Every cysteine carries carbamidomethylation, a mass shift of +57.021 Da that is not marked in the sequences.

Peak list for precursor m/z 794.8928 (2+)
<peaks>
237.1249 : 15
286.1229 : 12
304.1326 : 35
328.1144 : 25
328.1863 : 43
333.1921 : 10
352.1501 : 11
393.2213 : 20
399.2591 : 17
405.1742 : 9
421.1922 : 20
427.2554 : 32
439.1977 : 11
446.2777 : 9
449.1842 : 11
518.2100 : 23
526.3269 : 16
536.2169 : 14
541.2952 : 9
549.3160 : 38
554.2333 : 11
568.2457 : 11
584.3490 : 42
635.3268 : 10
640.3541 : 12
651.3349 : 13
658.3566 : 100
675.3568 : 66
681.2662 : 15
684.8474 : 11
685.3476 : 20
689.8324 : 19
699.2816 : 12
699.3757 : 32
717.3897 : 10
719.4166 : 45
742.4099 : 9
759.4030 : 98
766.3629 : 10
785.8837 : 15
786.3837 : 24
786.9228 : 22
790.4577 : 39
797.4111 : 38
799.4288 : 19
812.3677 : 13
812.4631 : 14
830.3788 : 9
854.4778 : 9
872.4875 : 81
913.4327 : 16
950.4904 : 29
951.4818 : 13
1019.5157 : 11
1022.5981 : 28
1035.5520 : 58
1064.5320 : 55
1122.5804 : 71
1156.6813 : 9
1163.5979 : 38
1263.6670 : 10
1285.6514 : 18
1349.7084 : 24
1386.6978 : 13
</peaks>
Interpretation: AMTYSYLTPDLWK (almost certain, 99%)
Chemical formula: C75H109N15O21S; Share of listed intensity explained: 40%; Precursor neutral mass: 1587.771 Da; Cleavage: one end was not made by the enzyme
Fragment matches: y5 at 658.36; y6 at 759.40; y7 at 872.49; y9 at 1122.58; y8 at 1035.55; b3 at 304.13; parent-NH3++ at 786.38; y10 at 1285.65; parent-H2O++ at 785.88; b5-H2O at 536.22; b7-H2O at 812.37; y11 at 1386.70; b6-H2O at 699.28; b3-H2O at 286.12; y11-H2O++ at 684.85; b4-H2O at 449.18; b5 at 554.23; internal TYS at 352.15; y2 at 333.19; y3 at 446.28; b7 at 830.38; y7-H2O at 854.48

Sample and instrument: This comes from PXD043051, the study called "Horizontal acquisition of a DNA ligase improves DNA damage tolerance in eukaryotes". The sample material stems from Adineta vaga. Digested with trypsin. The instrument was timsTOF Pro.